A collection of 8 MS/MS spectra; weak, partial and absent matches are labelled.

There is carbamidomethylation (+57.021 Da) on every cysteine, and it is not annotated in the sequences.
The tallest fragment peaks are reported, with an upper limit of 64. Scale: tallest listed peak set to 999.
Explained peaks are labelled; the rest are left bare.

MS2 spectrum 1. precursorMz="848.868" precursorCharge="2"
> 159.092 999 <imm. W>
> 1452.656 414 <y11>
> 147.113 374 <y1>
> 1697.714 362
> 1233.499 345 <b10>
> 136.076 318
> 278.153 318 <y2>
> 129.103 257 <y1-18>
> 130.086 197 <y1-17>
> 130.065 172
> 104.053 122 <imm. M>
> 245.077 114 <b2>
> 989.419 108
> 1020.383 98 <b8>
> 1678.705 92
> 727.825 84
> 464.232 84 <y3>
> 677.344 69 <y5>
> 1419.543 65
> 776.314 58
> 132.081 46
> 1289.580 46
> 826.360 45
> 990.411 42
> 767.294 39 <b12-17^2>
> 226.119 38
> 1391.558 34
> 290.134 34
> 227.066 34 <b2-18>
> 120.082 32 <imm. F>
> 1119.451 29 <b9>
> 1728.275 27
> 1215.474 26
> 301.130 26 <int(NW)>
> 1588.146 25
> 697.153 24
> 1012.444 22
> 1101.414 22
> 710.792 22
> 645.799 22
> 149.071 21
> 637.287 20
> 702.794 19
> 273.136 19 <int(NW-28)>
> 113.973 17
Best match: EDFP[Oxidation]ERDDVNWMK - low

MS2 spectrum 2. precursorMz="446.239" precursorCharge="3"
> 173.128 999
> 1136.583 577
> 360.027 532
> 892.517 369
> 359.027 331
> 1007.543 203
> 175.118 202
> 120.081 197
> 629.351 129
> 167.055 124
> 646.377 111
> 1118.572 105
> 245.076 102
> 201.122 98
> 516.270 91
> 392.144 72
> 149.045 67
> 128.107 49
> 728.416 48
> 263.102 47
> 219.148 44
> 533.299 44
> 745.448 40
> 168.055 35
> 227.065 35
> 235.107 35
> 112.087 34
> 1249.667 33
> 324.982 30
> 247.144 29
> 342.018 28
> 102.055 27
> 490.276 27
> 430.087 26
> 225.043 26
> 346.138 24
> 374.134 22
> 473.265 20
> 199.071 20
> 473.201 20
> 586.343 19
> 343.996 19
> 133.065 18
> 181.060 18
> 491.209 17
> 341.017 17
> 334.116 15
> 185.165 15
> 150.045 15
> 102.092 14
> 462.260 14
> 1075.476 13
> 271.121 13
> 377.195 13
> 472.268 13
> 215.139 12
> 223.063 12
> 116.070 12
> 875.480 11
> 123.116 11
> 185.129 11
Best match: no peptide assigned

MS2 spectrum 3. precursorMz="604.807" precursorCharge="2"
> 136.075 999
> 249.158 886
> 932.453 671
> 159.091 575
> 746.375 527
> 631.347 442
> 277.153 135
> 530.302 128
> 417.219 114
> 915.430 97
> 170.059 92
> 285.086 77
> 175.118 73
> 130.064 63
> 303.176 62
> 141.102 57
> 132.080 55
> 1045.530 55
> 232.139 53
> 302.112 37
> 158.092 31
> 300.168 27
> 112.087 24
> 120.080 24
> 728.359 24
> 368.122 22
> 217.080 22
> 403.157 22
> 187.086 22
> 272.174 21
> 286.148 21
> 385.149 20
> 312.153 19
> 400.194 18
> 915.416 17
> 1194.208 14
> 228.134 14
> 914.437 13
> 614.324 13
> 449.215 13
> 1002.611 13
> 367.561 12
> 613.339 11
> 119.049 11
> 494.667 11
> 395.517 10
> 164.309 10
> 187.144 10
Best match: none found

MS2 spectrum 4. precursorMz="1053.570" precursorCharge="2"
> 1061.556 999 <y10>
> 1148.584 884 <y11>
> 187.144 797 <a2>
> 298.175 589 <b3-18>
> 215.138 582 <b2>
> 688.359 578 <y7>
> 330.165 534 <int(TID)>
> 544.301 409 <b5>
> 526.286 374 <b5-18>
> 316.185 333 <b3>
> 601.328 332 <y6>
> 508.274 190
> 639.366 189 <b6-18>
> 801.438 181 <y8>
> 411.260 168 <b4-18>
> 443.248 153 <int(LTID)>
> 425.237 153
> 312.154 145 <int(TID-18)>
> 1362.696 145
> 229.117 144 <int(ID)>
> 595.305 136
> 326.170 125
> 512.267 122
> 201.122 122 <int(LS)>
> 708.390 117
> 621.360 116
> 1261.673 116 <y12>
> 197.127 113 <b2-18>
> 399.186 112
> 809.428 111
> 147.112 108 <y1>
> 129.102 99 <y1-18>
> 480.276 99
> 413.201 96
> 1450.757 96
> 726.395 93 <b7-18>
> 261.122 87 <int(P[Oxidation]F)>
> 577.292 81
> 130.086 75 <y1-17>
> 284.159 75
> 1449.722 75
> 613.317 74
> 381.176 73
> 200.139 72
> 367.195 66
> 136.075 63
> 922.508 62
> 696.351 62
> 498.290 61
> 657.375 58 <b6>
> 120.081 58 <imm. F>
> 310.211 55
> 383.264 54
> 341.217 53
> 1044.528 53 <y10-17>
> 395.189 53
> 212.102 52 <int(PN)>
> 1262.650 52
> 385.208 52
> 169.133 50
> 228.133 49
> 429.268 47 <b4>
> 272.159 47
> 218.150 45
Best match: TLTIDLSTLSP[Oxidation]FISGPNSVK - medium

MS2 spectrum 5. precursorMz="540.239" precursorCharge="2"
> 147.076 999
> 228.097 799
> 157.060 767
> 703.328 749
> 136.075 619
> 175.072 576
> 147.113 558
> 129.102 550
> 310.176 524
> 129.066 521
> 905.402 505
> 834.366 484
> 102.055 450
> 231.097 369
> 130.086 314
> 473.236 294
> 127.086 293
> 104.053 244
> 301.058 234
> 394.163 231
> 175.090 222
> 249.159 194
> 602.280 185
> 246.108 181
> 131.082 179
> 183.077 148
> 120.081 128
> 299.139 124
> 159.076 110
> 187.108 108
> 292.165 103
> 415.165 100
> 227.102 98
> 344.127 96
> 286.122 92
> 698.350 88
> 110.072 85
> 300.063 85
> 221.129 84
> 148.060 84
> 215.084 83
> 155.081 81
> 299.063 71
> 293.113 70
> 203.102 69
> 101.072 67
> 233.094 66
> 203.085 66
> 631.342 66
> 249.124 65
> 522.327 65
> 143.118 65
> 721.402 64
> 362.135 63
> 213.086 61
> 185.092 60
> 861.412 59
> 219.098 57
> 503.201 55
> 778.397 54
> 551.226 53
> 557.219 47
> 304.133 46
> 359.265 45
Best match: unidentified

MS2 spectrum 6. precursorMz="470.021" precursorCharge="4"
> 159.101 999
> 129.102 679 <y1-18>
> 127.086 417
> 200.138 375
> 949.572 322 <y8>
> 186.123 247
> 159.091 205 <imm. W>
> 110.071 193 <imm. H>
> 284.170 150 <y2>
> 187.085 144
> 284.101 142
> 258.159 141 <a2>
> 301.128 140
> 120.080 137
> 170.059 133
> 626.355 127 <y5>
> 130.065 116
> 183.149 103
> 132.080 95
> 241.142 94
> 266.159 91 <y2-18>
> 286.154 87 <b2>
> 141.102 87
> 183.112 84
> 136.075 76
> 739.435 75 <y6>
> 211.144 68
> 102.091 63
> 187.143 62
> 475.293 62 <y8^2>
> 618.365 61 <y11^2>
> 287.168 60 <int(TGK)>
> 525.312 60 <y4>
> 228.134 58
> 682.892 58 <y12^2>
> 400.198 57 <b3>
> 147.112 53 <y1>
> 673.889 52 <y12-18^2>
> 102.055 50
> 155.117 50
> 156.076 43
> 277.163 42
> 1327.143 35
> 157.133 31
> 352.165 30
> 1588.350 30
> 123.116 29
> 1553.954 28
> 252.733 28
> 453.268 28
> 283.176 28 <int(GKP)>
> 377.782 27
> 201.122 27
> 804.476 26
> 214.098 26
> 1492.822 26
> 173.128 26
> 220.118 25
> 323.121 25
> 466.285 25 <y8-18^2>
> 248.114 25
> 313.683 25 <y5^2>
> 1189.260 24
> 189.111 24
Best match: VWNIQ[Deamidated]TGKPILTLQHK - fairly high
Modified residues: deamidation on Q5 | Matched intensity: 38%

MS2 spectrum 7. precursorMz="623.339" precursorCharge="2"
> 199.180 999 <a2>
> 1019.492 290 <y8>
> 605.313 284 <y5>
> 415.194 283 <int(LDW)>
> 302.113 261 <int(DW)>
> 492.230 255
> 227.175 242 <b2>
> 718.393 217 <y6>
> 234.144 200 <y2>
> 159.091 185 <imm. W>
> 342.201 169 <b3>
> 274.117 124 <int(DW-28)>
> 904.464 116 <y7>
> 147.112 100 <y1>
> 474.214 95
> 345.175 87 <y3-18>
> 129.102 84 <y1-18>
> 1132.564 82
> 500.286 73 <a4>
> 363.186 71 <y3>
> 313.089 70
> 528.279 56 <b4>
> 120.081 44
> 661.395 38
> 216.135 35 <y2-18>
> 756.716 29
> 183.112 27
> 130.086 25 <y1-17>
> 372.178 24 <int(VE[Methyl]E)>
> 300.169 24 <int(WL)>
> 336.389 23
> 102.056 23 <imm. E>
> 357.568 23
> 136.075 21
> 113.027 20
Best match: LLDWLVE[Methyl]ESK - very low

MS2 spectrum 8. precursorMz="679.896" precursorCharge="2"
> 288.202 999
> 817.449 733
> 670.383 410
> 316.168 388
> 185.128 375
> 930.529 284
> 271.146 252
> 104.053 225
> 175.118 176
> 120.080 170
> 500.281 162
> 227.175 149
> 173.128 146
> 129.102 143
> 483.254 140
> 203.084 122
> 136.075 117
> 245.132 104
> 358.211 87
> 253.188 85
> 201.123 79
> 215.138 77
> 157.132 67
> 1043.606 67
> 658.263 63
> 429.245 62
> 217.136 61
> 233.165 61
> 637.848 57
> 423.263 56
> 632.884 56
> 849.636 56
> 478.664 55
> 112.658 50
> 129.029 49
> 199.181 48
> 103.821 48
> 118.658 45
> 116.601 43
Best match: unknown

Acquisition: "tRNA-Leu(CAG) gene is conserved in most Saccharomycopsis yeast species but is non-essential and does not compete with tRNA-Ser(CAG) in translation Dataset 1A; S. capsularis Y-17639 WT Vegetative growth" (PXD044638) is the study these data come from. Species: Saccharomycopsis capsularis. Proteins were cut into peptides with trypsin. Spectra from Q Exactive. Fragments with a clear isotope pattern were recalculated as singly charged ions.